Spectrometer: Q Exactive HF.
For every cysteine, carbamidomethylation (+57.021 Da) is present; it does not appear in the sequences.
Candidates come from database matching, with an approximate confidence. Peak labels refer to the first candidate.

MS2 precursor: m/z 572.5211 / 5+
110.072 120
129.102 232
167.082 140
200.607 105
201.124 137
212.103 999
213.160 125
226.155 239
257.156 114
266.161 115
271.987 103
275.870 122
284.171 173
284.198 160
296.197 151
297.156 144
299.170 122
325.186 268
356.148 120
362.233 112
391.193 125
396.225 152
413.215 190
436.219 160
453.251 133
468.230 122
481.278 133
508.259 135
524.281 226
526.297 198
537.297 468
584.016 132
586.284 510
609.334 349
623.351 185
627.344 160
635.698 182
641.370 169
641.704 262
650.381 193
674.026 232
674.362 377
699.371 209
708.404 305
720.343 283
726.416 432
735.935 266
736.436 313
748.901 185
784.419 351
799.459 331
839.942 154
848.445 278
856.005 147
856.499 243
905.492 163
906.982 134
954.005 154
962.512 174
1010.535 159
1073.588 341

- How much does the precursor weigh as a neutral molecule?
  2857.569 Da, i.e. (m/z − 1.00728) × 5.

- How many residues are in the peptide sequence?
  A total of 26 residues.

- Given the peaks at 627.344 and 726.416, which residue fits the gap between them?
  The two peaks differ by 99.072; this matches valine (V), residue mass 99.068.

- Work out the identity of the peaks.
  284.171 y2 +HK; 508.259 y4 +SH; 586.284 y9 2+; 391.193 y9 3+; 699.371 y11 2+ +LL; 748.901 y12 2+ +V; 784.419 y13 2+ +A; 848.445 y14 2+ +Q; 1010.535 y17 2+ +PNI; 674.026 y17 3+; 201.124 b2 +VT; 627.344 b7; 726.416 b8 +V; 129.102 y1-H2O; 266.161 y2-H2O; 720.343 y6-H3PO4; 1073.588 y9-H3PO4; 537.297 y9-H3PO4 2+; 650.381 y11-H3PO4 2+; 799.459 y14-H3PO4 2+; 839.942 y14-NH3 2+; 856.005 y15-H3PO4 2+; 296.197 b3-H2O; 609.334 b7-H2O; 708.404 b8-H2O; 212.103 int(PN); 213.160 int(VL); 226.155 int(PK); 284.198 int(AVL); 299.170 int(QAV); 325.186 int(LPN); 453.251 int(PNIQ); 524.281 int(PNIQA); 623.351 int(PNIQAV); 110.072 imm H; 674.362 y17 3+ isotope; 856.499 y15-H3PO4 2+ isotope

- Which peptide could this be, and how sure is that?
  VTIAQGGVLPNIQAVLLPKKT[+79.9663]ESHHK (confidence 85%); or VTIAQGGVLPNIQAVLLPKKTES[+79.9663]HHK (confidence 10%)

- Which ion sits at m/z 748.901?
  Peak m/z 748.901 -> y12 2+: the last 12 residues (VLLPKKTESHHK), charge 2+.

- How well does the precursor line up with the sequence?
  The mass error is +3.9 ppm, as the calculated m/z is 572.5189.

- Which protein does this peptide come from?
  Histone H2A type 1-B/E (H2AC4, P04908), residues 101 to 126; number of other genes with the same peptide: 7.

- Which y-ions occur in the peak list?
  y2, y4, y9, y11, y12, y13, y14 and y17.